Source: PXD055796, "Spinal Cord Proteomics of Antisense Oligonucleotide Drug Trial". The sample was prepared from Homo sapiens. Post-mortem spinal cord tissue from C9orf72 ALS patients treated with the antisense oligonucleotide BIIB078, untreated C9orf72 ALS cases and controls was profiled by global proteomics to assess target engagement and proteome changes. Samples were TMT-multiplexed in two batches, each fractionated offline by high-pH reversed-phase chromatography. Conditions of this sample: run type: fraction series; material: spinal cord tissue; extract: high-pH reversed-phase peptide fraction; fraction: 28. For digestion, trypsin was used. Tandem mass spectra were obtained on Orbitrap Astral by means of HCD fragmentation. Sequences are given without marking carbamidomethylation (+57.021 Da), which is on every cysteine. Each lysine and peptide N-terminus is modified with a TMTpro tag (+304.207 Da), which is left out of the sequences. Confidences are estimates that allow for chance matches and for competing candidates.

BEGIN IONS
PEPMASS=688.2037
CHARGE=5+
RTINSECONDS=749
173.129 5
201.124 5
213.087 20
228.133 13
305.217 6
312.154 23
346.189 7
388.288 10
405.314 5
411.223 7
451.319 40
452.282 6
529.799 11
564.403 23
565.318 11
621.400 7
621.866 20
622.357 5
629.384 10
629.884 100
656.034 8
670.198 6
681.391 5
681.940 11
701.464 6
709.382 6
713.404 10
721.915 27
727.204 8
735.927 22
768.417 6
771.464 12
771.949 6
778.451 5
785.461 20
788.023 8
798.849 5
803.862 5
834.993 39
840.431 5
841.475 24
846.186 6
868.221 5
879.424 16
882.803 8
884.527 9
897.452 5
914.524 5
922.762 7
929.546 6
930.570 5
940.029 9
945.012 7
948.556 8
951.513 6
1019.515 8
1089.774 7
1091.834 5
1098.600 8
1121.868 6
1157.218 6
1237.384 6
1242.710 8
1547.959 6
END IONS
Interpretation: FSTSVKPDVVVQVTVLAENNHIK (prob. 99%)
Mods: only the fixed ones | Molecular formula: C137[13C]21H261N33[15N]6O44 | Precursor error: -2.6 ppm | Explained intensity: 58% | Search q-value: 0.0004 | Precursor neutral mass: 3435.982 Da | Residues whose order the peaks leave open: S2-K6, P7-D8, T14-V15
Marked peaks: internal-VT-CO (173.129) | internal-VT (201.124) | internal-PD (213.087) | internal-VQ (228.133) | internal-PDV (312.154) | internal-PDVV (411.223) | y1 (451.319) | b1 (452.282) | y6 2+ (529.799) | y2 (564.403) | y7 2+ (565.318) | b3-H2O (622.357) | b6 2+ (629.884) | y3 (701.464) | b4-H2O (709.382) | y10-NH3 2+ (713.404) | y10 2+ (721.915) | b8 2+ (735.927) | b9 2+ (785.461) | b10 2+ (834.993) | b11 2+ (884.527) | y5 (929.546) | b12 2+ (948.556) | y8 (1242.710)